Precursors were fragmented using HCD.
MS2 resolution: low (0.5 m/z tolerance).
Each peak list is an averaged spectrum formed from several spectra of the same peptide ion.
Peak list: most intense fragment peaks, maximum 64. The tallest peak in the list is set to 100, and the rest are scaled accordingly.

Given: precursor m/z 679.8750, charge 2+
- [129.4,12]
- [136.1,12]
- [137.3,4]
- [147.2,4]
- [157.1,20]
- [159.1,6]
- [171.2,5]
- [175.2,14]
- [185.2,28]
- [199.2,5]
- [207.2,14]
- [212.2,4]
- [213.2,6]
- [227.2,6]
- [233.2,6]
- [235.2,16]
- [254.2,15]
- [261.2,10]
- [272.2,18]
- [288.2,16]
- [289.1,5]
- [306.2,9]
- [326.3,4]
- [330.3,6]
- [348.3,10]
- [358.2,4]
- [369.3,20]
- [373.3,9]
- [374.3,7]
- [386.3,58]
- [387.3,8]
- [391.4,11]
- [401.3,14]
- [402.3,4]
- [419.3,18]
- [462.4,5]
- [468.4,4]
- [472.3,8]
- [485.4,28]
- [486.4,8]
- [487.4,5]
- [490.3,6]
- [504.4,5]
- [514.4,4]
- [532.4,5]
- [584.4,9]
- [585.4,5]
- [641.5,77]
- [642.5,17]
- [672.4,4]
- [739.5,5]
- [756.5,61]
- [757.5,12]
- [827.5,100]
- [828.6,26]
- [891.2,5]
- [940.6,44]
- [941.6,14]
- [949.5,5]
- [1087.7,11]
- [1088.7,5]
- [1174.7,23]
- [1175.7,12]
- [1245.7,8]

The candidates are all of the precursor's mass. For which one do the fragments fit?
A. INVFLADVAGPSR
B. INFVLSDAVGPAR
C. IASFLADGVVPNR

IASFLADGVVPNR, choice C. The number of matched b and y ions is 4 for A, 3 for B and 16 for C.

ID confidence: very strong, 99%
Assignments: {"y1": 175.2, "y3": 386.3, "y4": 485.4, "y5": 584.4, "y6": 641.5, "y7": 756.5, "y8": 827.5, "y9": 940.6, "y10": 1087.7, "y11": 1174.7, "y12": 1245.7, "b2": 185.2, "b3": 272.2, "b4": 419.3, "b5": 532.4, "y3-17": 369.3, "y4-17": 468.4, "y7-17": 739.5, "b3-18": 254.2, "b4-18": 401.3, "b5-18": 514.4, "a4": 391.4, "a5": 504.4, "y1-18 or a2": 157.1, "y3 M+1": 387.3, "b4-18 M+1": 402.3, "y4 M+1": 486.4, "y6 M+1": 642.5, "y8 M+1": 828.6, "y9 M+1": 941.6, "y10 M+1": 1088.7, "y11 M+1": 1175.7}